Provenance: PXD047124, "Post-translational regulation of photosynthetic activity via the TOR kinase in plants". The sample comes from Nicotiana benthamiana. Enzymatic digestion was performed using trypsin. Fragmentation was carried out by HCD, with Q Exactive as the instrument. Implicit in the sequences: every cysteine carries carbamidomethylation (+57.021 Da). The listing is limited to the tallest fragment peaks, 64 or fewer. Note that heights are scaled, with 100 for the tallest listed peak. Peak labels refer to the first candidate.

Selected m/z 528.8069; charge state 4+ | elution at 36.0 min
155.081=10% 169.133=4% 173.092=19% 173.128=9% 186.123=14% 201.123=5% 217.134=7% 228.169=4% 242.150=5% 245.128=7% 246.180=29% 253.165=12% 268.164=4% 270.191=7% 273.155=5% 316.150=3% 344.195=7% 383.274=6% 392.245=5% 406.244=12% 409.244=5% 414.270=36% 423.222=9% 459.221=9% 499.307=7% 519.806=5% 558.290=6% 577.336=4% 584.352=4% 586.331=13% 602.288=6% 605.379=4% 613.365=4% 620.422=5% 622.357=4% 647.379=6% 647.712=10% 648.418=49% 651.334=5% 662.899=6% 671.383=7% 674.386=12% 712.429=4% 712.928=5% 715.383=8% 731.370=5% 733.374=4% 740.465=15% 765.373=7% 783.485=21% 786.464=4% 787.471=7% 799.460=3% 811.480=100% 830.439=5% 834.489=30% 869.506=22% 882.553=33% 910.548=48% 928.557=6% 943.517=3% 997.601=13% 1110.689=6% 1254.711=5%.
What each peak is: 155.081 is b2-H2O; 173.092 is b2; 268.164 is internal-LPG; 273.155 is internal-SGK; 344.195 is internal-PFV; 414.270 is y4; 459.221 is internal-PFVD; 499.307 is y10++; 558.290 is internal-PFVDV; 605.379 is y12++; 622.357 is b12++; 647.379 is y19+++; 647.712 is y19+++ iso1; 662.899 is y13++; 712.429 is y14++; 712.928 is y14++ iso1; 715.383 is b14++; 740.465 is y8; 834.489 is y16++; 869.506 is y9; 997.601 is y10; 1110.689 is y11
Candidates:
1. TASGKPFVDVLKEGGVLPGIK [very high, 99%]
Modifications: none
Elemental formula: C97H162N24O28
Precursor mass error: -0.3 ppm
Intensity explained: 32%
Bonds covered: 11 of 20
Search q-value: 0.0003
Measured neutral mass: 2111.198 Da